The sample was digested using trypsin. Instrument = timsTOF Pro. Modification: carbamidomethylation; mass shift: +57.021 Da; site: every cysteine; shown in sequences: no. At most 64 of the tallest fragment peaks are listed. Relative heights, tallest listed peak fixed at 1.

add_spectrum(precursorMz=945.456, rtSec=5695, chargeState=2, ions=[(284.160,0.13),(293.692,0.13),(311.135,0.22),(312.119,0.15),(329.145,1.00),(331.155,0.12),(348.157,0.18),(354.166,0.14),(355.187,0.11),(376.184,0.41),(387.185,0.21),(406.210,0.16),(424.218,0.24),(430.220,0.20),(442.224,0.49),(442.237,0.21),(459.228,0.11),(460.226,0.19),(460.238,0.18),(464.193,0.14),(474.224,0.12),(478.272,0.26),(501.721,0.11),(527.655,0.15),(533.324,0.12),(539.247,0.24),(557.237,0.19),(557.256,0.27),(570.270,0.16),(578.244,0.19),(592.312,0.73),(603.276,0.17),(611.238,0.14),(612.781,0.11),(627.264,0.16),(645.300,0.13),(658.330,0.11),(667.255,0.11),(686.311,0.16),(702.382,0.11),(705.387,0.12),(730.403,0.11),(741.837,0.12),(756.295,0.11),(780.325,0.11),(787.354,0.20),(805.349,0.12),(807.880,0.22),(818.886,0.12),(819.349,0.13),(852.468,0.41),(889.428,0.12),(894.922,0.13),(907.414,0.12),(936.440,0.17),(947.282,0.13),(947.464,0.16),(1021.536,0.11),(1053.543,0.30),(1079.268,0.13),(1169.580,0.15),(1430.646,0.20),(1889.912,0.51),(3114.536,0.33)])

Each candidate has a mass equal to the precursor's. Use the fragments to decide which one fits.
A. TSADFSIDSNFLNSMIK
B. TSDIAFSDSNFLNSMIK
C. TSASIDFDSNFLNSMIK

C, peptide TSASIDFDSNFLNSMIK. How many b and y ions match? 6 for A, 6 for B and 9 for C.

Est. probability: 0.99
Annotated peaks:
m/z 329.15: b4-H2O
m/z 592.31: y5
m/z 442.22: b5-H2O
m/z 376.18: int(IDF)
m/z 852.47: y7
m/z 1053.54: y9
m/z 557.26: b6-H2O
m/z 478.27: y4
m/z 387.19: int(ASID)
m/z 1430.65: y12
m/z 460.24: b5
m/z 936.44: precursor-H2O^2
m/z 819.35: b8-H2O
m/z 894.92: y16^2
m/z 705.39: y6
m/z 658.33: y11^2